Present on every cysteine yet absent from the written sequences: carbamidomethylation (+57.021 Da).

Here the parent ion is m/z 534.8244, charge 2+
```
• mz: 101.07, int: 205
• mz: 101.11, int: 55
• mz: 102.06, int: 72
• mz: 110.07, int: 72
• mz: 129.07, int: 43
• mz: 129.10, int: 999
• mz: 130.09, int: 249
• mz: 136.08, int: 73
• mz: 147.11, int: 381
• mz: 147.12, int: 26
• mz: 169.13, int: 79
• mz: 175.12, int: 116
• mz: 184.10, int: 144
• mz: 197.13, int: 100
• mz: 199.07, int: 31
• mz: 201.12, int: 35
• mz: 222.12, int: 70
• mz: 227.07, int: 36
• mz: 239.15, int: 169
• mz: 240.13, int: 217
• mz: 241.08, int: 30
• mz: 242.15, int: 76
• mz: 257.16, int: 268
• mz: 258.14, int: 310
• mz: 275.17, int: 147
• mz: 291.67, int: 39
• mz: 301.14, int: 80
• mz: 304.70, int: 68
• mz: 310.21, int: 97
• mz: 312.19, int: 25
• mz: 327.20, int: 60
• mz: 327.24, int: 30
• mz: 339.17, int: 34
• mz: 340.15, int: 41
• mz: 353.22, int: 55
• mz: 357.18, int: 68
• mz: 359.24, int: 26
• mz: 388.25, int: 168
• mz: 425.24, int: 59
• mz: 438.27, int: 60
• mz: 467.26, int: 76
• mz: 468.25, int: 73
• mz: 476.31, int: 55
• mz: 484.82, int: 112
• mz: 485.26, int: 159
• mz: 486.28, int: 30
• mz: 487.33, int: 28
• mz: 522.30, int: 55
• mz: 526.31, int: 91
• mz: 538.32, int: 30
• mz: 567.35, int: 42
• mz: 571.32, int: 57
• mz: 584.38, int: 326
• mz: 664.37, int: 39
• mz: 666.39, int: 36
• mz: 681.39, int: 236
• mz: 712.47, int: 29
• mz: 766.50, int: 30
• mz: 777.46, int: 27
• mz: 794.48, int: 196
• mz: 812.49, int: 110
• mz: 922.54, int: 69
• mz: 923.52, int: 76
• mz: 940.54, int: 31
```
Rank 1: KQK[+100.0160]PVLQK, probability 99%
Explained intensity: 75%; Bonds covered: 7 of 7; Source protein: 2-oxoglutarate dehydrogenase complex component E1 (Ogdh, Q60597); Species: Mus musculus; Residues the ladder does not order: none
Fragment ions:
```
• mz: 101.07, int: 205 Q immonium
• mz: 101.11, int: 55 a1
• mz: 102.06, int: 72 n/a
• mz: 110.07, int: 72 n/a
• mz: 129.07, int: 43 n/a
• mz: 129.10, int: 999 y1-H2O
• mz: 130.09, int: 249 y1-NH3
• mz: 136.08, int: 73 n/a
• mz: 147.11, int: 381 y1
• mz: 147.12, int: 26 n/a
• mz: 169.13, int: 79 int PV-CO
• mz: 175.12, int: 116 n/a
• mz: 184.10, int: 144 n/a
• mz: 197.13, int: 100 int PV
• mz: 199.07, int: 31 n/a
• mz: 201.12, int: 35 n/a
• mz: 222.12, int: 70 n/a
• mz: 227.07, int: 36 n/a
• mz: 239.15, int: 169 b2-H2O
• mz: 240.13, int: 217 b2-NH3
• mz: 241.08, int: 30 n/a
• mz: 242.15, int: 76 int LQ
• mz: 257.16, int: 268 b2
• mz: 258.14, int: 310 y2-NH3
• mz: 275.17, int: 147 y2
• mz: 291.67, int: 39 b4++
• mz: 301.14, int: 80 n/a
• mz: 304.70, int: 68 n/a
• mz: 310.21, int: 97 int PVL
• mz: 312.19, int: 25 n/a
• mz: 327.20, int: 60 n/a
• mz: 327.24, int: 30 n/a
• mz: 339.17, int: 34 n/a
• mz: 340.15, int: 41 n/a
• mz: 353.22, int: 55 n/a
• mz: 357.18, int: 68 int QK[+100.0160]
• mz: 359.24, int: 26 n/a
• mz: 388.25, int: 168 y3
• mz: 425.24, int: 59 int K[+100.0160]PV
• mz: 438.27, int: 60 int PVLQ
• mz: 467.26, int: 76 b3-H2O
• mz: 468.25, int: 73 b3-NH3
• mz: 476.31, int: 55 n/a
• mz: 484.82, int: 112 n/a
• mz: 485.26, int: 159 n/a
• mz: 486.28, int: 30 n/a
• mz: 487.33, int: 28 y4
• mz: 522.30, int: 55 n/a
• mz: 526.31, int: 91 precursor-NH3++
• mz: 538.32, int: 30 int K[+100.0160]PVL
• mz: 567.35, int: 42 y5-NH3
• mz: 571.32, int: 57 n/a
• mz: 584.38, int: 326 y5
• mz: 664.37, int: 39 b5-NH3
• mz: 666.39, int: 36 n/a
• mz: 681.39, int: 236 b5
• mz: 712.47, int: 29 n/a
• mz: 766.50, int: 30 n/a
• mz: 777.46, int: 27 b6-NH3
• mz: 794.48, int: 196 b6
• mz: 812.49, int: 110 y6
• mz: 922.54, int: 69 b7
• mz: 923.52, int: 76 y7-NH3
• mz: 940.54, int: 31 y7
```

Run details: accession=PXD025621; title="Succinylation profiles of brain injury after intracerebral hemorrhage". Sample organism: Mus musculus. Recorded for this sample: strain: C57BL/6; material: brain tissue; treatment: sham (saline injection); time: 3 days after surgery; extract: succinyllysine-enriched peptides. The protein sample was treated with trypsin for digestion. Acquisition details: instrument Q Exactive HF, fragmentation HCD.